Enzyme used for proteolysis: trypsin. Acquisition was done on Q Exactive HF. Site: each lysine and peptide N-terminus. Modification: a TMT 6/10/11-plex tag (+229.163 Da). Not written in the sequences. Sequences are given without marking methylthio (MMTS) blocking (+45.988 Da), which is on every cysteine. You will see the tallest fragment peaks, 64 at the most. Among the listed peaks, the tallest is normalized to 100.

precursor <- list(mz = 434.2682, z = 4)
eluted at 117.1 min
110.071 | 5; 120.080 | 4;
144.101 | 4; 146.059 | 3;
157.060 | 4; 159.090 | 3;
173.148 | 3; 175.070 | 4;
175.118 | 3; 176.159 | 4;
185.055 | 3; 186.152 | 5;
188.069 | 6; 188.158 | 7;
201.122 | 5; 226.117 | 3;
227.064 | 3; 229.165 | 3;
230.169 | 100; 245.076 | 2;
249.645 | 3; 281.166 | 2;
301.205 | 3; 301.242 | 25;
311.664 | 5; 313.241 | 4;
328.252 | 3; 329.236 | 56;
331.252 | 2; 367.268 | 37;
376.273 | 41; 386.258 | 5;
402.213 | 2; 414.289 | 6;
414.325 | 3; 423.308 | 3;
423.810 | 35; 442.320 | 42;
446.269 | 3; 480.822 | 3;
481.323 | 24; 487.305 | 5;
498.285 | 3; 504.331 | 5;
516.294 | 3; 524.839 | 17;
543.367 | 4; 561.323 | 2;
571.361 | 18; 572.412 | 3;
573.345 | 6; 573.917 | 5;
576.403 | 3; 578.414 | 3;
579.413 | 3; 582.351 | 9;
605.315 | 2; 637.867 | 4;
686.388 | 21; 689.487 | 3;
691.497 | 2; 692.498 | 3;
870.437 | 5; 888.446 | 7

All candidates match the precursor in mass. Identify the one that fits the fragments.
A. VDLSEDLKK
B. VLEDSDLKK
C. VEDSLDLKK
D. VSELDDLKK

Selected: B, VLEDSDLKK. Totals of matched b and y ions: 6 for A, 11 for B, 6 for C and 6 for D.

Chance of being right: 0.99
Fragment assignments: 227.064 (internal ED-18); 230.169 (whole tag); 245.076 (internal ED); 301.242 (a1); 329.236 (b1); 367.268 (y2^2); 376.273 (y1); 414.325 (a2); 423.810 (y3^2); 442.320 (b2); 481.323 (y4^2); 524.839 (y5^2); 543.367 (a3); 571.361 (b3); 573.345 (y6-18^2); 582.351 (y6^2); 637.867 (y7-18^2); 686.388 (b4); 870.437 (b6-18); 888.446 (b6)